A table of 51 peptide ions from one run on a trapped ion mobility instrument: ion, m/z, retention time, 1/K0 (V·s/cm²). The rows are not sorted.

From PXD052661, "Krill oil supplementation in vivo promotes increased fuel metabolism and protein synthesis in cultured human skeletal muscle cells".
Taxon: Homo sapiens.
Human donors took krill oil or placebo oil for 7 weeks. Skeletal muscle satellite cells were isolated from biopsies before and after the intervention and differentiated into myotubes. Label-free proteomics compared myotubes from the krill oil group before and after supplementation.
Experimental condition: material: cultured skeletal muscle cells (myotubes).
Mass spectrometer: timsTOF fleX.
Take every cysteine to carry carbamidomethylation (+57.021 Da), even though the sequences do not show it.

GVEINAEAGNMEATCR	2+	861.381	20.1	0.957
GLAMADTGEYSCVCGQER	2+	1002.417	23.0	1.044
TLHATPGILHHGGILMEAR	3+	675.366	21.9	0.885
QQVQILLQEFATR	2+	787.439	41.3	0.964
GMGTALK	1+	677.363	8.9	1.074
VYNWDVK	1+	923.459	18.1	1.272
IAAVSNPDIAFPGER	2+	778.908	30.3	0.916
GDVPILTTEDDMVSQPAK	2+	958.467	32.1	1.035
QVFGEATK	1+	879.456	10.3	1.246
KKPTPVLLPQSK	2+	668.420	11.0	0.889
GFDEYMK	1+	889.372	18.2	1.246
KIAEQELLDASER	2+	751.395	18.8	0.927
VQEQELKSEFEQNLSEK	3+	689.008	23.5	0.863
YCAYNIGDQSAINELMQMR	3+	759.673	45.2	0.915
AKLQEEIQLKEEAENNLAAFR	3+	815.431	30.2	0.916
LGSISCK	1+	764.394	8.5	1.155
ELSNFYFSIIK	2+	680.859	45.1	0.888
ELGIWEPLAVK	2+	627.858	41.6	0.877
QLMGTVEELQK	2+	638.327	23.6	0.872
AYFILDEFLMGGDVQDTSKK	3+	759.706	52.6	0.911
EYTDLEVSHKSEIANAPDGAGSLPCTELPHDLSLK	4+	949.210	33.6	1.038
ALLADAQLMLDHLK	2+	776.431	44.1	1.016
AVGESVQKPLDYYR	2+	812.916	18.9	0.980
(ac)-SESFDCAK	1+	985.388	14.6	1.265
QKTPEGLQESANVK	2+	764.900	10.0	0.928
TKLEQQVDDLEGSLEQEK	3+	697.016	29.3	0.866
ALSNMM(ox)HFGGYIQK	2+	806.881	21.4	0.991
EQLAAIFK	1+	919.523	27.1	1.272
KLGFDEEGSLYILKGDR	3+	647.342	30.4	0.873
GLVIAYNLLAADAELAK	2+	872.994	51.5	1.009
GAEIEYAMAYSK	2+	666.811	23.7	0.884
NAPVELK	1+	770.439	11.5	1.158
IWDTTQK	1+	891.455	10.9	1.252
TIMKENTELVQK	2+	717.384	13.4	0.930
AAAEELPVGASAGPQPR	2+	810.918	20.5	0.953
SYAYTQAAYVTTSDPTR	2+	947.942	22.7	1.030
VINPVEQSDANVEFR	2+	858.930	27.0	0.973
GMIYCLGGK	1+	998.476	21.8	1.275
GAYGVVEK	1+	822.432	9.8	1.144
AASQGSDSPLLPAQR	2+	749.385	17.8	0.918
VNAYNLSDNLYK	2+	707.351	25.2	0.892
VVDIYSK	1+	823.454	13.1	1.207
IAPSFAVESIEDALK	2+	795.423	48.8	0.979
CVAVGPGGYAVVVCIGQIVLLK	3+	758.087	58.7	0.925
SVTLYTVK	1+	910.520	18.3	1.273
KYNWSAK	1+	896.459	7.6	1.235
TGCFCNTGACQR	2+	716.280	8.9	0.889
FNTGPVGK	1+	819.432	11.0	1.197
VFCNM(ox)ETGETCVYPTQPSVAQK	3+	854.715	23.5	0.961
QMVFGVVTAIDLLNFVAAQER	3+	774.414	65.3	0.957
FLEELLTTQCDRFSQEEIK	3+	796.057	39.2	0.882